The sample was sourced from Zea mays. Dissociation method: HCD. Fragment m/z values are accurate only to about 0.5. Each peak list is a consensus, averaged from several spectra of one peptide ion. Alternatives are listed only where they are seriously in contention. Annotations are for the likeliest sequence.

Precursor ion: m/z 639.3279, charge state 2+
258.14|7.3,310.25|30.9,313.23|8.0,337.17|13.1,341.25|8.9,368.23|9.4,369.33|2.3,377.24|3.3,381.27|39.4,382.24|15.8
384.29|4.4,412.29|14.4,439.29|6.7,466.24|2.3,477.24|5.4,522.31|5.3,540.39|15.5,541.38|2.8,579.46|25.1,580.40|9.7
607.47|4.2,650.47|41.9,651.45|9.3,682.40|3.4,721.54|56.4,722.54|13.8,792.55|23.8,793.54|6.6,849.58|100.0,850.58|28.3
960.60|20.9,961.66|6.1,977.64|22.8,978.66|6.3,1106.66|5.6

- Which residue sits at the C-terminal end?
  Lysine, symbol K.

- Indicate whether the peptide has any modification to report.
  No, nothing to report.

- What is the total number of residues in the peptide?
  Number of residues: 13.

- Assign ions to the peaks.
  [(310.25, "y2 +YK"), (381.27, "y3 +A"), (579.46, "y5 +VV"), (650.47, "y6 +A"), (721.54, "y7 +A"), (792.55, "y8 +A"), (849.58, "y9 +G"), (977.64, "y10 +Q"), (1106.66, "y11 +E"), (960.60, "y10-17"), (412.29, "b4-17"), (540.39, "b6-17"), (682.40, "b8-17"), (541.38, "b6-17 isotope"), (580.40, "y5 isotope"), (651.45, "y6 isotope"), (722.54, "y7 isotope"), (793.54, "y8 isotope"), (850.58, "y9 isotope"), (961.66, "y10-17 isotope"), (978.66, "y10 isotope")]

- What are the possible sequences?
  GNEQGAAAVVAYK (firm)

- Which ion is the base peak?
  The peak at m/z 849.58 is the ion y9, which here means the last 9 residues (GAAAVVAYK), charge 1+.